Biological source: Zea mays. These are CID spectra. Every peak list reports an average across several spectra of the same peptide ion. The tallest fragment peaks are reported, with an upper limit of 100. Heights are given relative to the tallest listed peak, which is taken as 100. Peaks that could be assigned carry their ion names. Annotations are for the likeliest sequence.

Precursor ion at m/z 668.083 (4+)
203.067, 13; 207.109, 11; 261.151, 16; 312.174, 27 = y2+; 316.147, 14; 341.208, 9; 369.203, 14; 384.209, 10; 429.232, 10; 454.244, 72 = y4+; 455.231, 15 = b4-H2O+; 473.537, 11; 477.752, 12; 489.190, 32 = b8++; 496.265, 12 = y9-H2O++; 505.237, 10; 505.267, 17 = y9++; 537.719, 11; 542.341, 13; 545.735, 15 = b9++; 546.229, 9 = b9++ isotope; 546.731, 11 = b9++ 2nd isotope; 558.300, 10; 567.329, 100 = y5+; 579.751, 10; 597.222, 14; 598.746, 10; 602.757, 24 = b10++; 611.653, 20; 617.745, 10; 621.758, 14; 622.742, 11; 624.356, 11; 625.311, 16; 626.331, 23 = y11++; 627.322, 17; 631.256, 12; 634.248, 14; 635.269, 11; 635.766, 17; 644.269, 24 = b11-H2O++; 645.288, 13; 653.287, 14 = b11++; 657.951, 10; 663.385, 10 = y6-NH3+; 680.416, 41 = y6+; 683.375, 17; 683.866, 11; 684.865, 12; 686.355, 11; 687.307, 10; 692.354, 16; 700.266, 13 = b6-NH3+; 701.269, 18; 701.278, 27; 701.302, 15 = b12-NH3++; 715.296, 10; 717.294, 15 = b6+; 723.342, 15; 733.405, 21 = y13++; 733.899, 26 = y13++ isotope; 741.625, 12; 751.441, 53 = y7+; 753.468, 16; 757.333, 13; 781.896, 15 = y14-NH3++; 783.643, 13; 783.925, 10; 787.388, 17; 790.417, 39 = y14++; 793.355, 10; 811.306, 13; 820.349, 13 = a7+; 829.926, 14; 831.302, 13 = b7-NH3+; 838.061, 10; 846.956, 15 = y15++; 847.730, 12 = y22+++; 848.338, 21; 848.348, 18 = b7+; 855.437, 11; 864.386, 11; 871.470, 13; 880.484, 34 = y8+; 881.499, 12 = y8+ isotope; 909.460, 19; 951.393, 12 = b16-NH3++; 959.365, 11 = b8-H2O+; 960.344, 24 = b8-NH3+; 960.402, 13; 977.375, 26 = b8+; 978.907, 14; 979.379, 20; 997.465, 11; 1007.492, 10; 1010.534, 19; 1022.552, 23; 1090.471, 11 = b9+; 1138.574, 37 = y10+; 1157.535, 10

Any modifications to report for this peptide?
None.

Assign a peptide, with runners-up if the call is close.
#1 QSEKEDMEINTILEEEALIAAHR	almost certain

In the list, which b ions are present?
b6, b7, b8, b9, b10 and b11.

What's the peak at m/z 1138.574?
What appears at m/z 1138.574 is y10+, namely the last 10 residues (EEEALIAAHR), charge 1+.

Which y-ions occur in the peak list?
y2, y4, y5, y6, y7, y8, y9, y10, y11, y13, y14, y15 and y22.

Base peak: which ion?
That peak, m/z 567.329, is y5+: the last 5 residues (IAAHR), charge 1+.